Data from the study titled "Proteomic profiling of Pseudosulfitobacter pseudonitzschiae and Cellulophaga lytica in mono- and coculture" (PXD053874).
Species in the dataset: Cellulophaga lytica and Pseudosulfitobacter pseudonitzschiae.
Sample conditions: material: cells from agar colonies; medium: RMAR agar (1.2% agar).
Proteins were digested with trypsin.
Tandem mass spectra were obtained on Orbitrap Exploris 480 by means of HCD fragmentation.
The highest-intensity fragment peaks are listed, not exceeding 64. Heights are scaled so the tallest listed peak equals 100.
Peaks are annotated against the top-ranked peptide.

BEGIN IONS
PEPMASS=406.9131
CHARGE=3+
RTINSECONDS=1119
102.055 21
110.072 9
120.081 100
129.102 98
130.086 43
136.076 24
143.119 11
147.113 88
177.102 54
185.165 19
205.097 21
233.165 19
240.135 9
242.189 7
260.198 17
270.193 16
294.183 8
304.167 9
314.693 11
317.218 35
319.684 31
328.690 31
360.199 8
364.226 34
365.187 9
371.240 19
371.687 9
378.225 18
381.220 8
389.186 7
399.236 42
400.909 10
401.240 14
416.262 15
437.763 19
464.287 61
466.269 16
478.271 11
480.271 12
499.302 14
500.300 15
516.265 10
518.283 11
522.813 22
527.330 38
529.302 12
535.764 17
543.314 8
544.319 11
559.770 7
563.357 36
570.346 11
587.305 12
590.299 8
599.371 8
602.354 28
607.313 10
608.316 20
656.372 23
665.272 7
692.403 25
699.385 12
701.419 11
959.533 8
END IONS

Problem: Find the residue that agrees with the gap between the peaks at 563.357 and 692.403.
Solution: The spacing comes out at 129.046. That corresponds to glutamate (E), residue mass 129.043.

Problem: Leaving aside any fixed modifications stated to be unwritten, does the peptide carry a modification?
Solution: Negative.

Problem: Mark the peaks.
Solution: y1+ +K (147.11) | y2+ +I (260.20) | y3+ +G (317.22) | y4+ +F (464.29) | y5+ +V (563.36) | y6+ +E (692.40) | b2+ +RL (270.19) | b3+ +E (399.24) | b4+ +K (527.33) | b5+ +E (656.37) | b5++ (328.69) | b6++ +V (378.23) | b8+ +FG (959.53) | b8++ (480.27) | y1-H2O+ (129.10) | y1-NH3+ (130.09) | y8-H2O++ (466.27) | y9-H2O++ (522.81) | b3-H2O+ (381.22) | b5-H2O++ (319.68) | a3+ (371.24) | parent-H2O+++ (400.91) | parent-NH3+++ (401.24) | internal FG-CO (177.10) | internal FG (205.10) | internal VFG (304.17) | imm. E (102.06) | imm. F (120.08)

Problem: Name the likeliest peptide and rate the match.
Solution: RLEKEVFGIK, probability 99%

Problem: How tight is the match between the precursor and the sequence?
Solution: The error is +3.5 ppm, given a calculated m/z of 406.9117.

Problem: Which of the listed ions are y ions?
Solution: y1, y2, y3, y4, y5 and y6.